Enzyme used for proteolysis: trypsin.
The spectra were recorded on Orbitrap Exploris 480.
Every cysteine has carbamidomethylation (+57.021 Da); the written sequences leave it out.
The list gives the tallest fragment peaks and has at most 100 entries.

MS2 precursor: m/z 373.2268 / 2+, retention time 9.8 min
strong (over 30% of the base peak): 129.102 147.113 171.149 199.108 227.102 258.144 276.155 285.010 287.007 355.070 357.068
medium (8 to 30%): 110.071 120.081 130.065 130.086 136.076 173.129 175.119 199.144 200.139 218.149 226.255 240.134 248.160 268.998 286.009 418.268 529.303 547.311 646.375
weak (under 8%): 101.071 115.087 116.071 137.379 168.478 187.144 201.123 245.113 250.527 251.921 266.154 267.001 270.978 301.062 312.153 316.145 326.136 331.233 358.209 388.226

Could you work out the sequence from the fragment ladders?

From precursor m/z 373.2268 and charge 2+, the neutral mass comes to 744.439 Da.

y series (read from the C-terminus; start 19.018, water plus a proton):
y1 147.113: +128.095 = K
y2 218.149: +71.036 = A
y3 331.233: +113.084 = L/I
y4 418.268: +87.035 = S
y5 547.311: +129.043 = E
y6 646.375: +99.064 = V
Beyond the last y ion, up to the whole peptide (MH+): 99.07 = V

Peptide match VVESLAK; calc. mass 744.438 Da. These steps cannot tell L from I.

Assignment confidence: firm, 99%
Interpreted peaks: [(129.102, "y1-H2O"), (130.086, "y1-NH3"), (147.113, "y1"), (171.149, "a2"), (199.144, "b2"), (200.139, "y2-H2O"), (201.123, "y2-NH3"), (218.149, "y2"), (331.233, "y3"), (418.268, "y4"), (547.311, "y5"), (646.375, "y6")]